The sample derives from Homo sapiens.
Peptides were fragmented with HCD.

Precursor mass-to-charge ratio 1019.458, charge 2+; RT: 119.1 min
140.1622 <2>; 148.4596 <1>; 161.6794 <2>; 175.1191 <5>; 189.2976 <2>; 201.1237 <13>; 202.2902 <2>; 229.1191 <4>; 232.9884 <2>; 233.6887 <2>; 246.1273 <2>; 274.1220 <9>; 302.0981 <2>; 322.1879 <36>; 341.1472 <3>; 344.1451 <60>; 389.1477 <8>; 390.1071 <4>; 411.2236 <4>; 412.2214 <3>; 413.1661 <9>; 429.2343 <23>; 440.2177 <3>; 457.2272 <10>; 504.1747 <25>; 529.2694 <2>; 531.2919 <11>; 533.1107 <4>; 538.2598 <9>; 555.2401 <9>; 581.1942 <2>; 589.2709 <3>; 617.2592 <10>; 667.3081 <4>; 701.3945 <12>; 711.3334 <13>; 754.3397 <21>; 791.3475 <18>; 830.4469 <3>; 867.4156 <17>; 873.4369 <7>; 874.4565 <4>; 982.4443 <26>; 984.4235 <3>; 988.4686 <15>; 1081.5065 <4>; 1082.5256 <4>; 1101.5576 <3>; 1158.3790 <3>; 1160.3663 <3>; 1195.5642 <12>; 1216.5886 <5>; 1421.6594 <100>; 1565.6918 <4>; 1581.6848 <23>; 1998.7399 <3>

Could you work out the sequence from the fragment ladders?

For precursor m/z 1019.458 and charge 2+: neutral mass 2036.901 Da.

y fragments, read from the C-terminus, starting with one water and one proton (19.018):
y1 175.1191: +156.1013 = R
y2 322.1879: +147.0688 = F
y4 538.2598: +216.0719 = maybe D + T, or E + S; order not shown
y5 667.3081: +129.0483 = E
y6 754.3397: +87.0316 = S
y7 867.4156: +113.0759 = L/I
y8 982.4443: +115.0287 = D
y9 1081.5065: +99.0622 = V
y10 1195.5642: +114.0577 = N
y12 1421.6594: +226.0952 = maybe E + P; order not shown
y13 1581.6848: +160.0254 = C(+57.02)
From the last y ion to the intact peptide (MH+): 456.22 = residues not identified by this step

b ions in order from the N-terminus, measured from a proton (1.007):
b2 229.1191: +228.1118 = maybe D + L/I, or E + V, or M + P; order not shown
b3 344.1451: +115.0260 = D
b4 457.2272: +113.0821 = L/I
b5 617.2592: +160.0320 = C(+57.02)

Combined: [228.1118]DLC(cam)[226.0952]NVDLSE[216.0719]FR. These steps give only the mass of each gap. Any L could be I.

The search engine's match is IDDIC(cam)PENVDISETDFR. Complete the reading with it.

228.1118 Da is ID, whose residues add up to 228.111.
226.0952 Da is PE, whose residues add up to 226.095.
216.0719 Da is TD, whose residues add up to 216.075.
The peptide's calculated mass is 2036.900 Da.

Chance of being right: 0.99
Identified fragments:
175.1191: y1
201.1237: a2
229.1191: b2
246.1273: int(IC(cam)-CO)
274.1220: int(IC(cam))
322.1879: y2
341.1472: int(PEN)
344.1451: b3
389.1477: int(DIC(cam))
429.2343: a4
440.2177: int(PENV)
457.2272: b4
504.1747: int(DDIC(cam))
538.2598: y4
555.2401: int(PENVD)
589.2709: y10-H2O²⁺
617.2592: b5
667.3081: y5
711.3334: y12²⁺
754.3397: y6
791.3475: y13²⁺
867.4156: y7
982.4443: y8
1081.5065: y9
1195.5642: y10
1421.6594: y12
1581.6848: y13